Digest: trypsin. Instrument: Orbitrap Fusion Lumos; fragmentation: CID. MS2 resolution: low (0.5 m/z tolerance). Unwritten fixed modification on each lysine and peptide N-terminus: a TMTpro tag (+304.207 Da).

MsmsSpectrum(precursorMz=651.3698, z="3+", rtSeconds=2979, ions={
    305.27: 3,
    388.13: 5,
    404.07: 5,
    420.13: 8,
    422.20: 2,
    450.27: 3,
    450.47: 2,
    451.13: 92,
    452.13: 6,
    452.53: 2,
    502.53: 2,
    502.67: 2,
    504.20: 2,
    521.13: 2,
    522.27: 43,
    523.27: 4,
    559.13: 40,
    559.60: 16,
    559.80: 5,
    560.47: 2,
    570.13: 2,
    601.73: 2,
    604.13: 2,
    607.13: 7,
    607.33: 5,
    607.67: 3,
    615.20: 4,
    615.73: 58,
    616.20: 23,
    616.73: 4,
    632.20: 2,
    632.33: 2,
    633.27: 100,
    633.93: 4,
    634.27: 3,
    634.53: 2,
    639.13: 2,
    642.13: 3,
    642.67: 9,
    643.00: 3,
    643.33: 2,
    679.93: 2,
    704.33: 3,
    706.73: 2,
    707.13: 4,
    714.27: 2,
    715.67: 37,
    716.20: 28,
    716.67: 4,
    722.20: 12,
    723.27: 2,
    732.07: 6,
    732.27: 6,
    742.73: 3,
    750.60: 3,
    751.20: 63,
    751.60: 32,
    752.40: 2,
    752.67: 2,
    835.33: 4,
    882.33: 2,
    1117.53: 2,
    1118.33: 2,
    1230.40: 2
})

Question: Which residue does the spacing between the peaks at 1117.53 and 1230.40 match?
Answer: Subtraction gives 112.87, which matches the residue mass of leucine or isoleucine (L/I) (113.08).

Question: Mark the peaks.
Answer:
  451.13 y1 +K
  522.27 y2 +A
  722.20 y4 +AE
  835.33 y5 +L
  420.13 b1 +D
  604.13 b3 +PS
  732.27 b4 +Q
  502.67 b7++ +SAN
  1117.53 b8 +L
  559.13 b8++
  1230.40 b9 +L
  615.73 b9++
  715.67 b11++ +AE
  751.20 b12++ +A
  504.20 y2-H2O
  633.27 y3-H2O
  714.27 b4-H2O
  706.73 b11-H2O++
  642.67 b10-H2O++ or b10-NH3++
  452.13 y1 isotope
  523.27 y2 isotope
  723.27 y4 isotope
  1118.33 b8 isotope

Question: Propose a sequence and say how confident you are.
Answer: DPSQSANLLAEAK
Confidence: confident, 99%

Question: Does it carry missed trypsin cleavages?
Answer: No site was missed.

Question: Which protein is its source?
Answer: Immunoglobulin G-binding protein A (spa, P38507, Staphylococcus aureus), residues 190 to 202.